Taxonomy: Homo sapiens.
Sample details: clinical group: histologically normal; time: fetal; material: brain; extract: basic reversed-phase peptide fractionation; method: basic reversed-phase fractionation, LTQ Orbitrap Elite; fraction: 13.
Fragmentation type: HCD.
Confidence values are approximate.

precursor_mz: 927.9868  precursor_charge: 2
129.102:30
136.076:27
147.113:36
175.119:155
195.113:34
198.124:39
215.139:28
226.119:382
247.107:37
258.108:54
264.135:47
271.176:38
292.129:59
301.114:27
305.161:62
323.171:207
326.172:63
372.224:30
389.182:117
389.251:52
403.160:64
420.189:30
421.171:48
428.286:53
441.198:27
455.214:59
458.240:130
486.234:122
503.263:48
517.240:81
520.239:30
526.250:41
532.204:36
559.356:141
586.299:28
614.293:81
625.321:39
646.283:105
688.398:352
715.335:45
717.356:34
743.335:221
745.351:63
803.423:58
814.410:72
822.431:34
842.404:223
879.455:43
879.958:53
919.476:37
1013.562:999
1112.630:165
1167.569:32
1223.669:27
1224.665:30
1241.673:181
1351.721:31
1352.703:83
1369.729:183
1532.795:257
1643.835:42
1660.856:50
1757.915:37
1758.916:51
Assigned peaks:
1013.562	y9+
226.119	int. PQ
688.398	y6+
1532.795	y13+
842.404	b7+
743.335	b6+
323.171	b3+
1369.729	y12+
1241.673	y11+
1112.630	y10+
175.119	y1+
559.356	y5+
458.240	a4+
486.234	b4+
389.182	int. PQY
646.283	int. PQYQE
1352.703	y12-NH3+
614.293	b5+
517.240	int. PQYQ
814.410	a7+
403.160	int. YQE-H2O
326.172	int. EVP
745.351	int. PQYQEV
305.161	b3-H2O+
455.214	int. PLDE
292.129	int. QY
803.423	y7+
258.108	int. QE
879.958	y15++ isotope
389.251	y3+
1758.916	y15+ isotope
1660.856	y14+
421.171	int. YQE
264.135	int. QY-CO
879.455	y15++
1643.835	y14-NH3+
526.250	int. PLDEA
625.321	int. PLDEAV
198.124	int. PQ-CO
271.176	y2-NH3+
919.476	precursor-NH3++
1757.915	y15+
195.113	b2+
1167.569	b10+
1351.721	y12-H2O+
372.224	y3-NH3+
1224.665	y11-H2O+ isotope
420.189	int. QYQ
520.239	int. YQEV
586.299	a5+
215.139	int. TL
136.076	imm(Y)
1223.669	y11-H2O+
Candidate peptides:
1. PPQYQEVPLDEAVTLR | 99%
Calculated monoisotopic mass: 1853.9523 Da | Mass error: +3.6 ppm | Bonds covered: 12 of 15 | Precursor neutral mass: 1853.959 Da | Residues whose order the peaks leave open: P8-L9, A12-V13, T14-L15